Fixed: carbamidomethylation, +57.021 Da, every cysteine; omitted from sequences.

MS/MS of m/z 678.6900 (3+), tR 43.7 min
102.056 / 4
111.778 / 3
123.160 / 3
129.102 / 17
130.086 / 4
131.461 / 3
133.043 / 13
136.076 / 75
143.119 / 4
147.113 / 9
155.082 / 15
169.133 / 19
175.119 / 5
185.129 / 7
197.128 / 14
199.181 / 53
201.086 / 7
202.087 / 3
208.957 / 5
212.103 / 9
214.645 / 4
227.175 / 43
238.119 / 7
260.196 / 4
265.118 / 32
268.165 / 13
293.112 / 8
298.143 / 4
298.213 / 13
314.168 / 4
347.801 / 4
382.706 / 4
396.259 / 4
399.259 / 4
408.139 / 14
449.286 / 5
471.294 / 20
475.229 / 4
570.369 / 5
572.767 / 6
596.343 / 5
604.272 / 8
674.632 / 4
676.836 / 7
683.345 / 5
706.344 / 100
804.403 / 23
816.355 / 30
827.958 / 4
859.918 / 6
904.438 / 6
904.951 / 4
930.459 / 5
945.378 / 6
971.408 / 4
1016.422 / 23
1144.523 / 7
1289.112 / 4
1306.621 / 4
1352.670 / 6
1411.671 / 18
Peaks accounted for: 102.056 immonium E, 155.082 internal PG, 169.133 internal PV-CO, 175.119 y1, 185.129 internal LA, 197.128 internal PV, 199.181 a2, 201.086 internal AE, 227.175 b2, 238.119 y4 2+, 268.165 internal PGI, 298.213 b3, 396.259 internal PGIK, 475.229 y4, 572.767 y10 2+, 596.343 internal PGIKAE, 604.272 y5, 706.344 y13 2+, 804.403 y15 2+, 816.355 y7, 859.918 y16-H2O 2+, 904.438 y17 2+, 930.459 b18 2+, 945.378 y8, 1016.422 y9, 1144.523 y10, 1411.671 y13
Candidates:
- LLAEPVPGIKAEPDES[+27.9949]NAR - highly likely
PTMs: formylation on S16
Formula: C88H144N24O31
Theoretical neutral mass: 2033.0429 Da
Intensity explained: 60%
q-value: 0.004

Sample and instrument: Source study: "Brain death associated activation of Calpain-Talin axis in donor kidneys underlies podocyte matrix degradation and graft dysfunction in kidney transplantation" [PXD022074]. The sample analysed here came from Homo sapiens. Experimental condition: run type: fraction series; material: kidney cortex biopsy, pooled; fraction: gel slice 22. Proteolysis was carried out with trypsin. Spectra were acquired on Q Exactive HF.